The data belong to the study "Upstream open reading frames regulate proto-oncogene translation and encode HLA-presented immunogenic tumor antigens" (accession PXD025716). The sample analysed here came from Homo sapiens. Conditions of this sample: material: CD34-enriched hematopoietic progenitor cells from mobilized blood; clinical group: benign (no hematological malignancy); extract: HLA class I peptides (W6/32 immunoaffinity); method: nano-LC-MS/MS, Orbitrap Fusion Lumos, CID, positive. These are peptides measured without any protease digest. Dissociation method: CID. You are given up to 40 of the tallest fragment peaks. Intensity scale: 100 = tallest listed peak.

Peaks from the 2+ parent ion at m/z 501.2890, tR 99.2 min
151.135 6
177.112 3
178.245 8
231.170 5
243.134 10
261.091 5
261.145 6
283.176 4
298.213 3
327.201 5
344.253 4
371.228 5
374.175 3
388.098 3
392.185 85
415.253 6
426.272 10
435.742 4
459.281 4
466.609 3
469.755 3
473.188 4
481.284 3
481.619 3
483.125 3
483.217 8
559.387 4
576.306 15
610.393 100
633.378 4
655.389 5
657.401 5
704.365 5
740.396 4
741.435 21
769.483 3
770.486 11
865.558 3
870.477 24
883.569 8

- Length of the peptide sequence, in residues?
  9 residues long.

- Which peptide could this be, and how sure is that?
  ALLQALMEL, secure, 99%

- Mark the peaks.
  261.145 y2; 392.185 y3; 576.306 y5; 704.365 y6; 298.213 b3; 426.272 b4; 610.393 b6; 741.435 b7; 870.477 b8; 243.134 y2-H2O; 374.175 y3-H2O; 261.091 internal ME

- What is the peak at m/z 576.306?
  At m/z 576.306: y5, corresponding to the last 5 residues (ALMEL), charge 1+.

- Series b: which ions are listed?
  b3, b4, b6, b7 and b8.

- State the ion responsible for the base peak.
  The peak at m/z 610.393 belongs to b6, i.e. the first 6 residues (ALLQAL), charge 1+.